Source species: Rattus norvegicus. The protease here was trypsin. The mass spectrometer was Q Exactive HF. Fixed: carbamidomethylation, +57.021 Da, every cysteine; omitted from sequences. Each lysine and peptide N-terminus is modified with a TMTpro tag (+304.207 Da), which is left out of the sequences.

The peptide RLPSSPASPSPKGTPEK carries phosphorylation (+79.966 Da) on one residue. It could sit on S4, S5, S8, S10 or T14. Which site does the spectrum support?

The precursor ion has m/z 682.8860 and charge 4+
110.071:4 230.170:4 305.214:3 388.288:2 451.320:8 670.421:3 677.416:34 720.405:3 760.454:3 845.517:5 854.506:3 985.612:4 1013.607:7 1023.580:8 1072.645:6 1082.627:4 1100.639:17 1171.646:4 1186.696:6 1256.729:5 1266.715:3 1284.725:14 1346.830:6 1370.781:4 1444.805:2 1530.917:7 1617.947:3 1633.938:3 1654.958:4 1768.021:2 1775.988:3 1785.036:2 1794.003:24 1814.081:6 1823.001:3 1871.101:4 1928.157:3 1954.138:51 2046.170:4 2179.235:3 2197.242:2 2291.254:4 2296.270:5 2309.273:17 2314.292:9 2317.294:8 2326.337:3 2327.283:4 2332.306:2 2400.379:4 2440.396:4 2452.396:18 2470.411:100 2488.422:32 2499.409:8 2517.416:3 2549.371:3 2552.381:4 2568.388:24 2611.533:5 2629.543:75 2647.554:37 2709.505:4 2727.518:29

Ion(s) b10 at 1284.725, b12 at 1814.081 and b13 at 1871.101: match for T14, no match for S10. It is T14, and not S8, that fits b8 at 1100.639, b10 at 1284.725 and b12 at 1814.081. The ions b7 at 1013.607, b8 at 1100.639 and b10 at 1284.725 fit T14 and not S5. T14 is the modified position, so the peptide reads RLPSSPASPSPKGT(ph)PEK.

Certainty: near certain
Identified fragments: 305.214 [cleaved tag] | 451.320 [y1] | 677.416 [y3] | 760.454 [y4-H3PO4] | 845.517 [b5] | 985.612 [a7] | 1013.607 [b7] | 1072.645 [a8] | 1082.627 [b8-H2O] | 1100.639 [b8] | 1256.729 [a10] | 1266.715 [b10-H2O] | 1284.725 [b10] | 1346.830 [y7-H3PO4] | 1444.805 [y7] | 1530.917 [y9-H3PO4] | 1617.947 [y10-H3PO4] | 1814.081 [b12] | 1871.101 [b13] | 1954.138 [b14-H3PO4]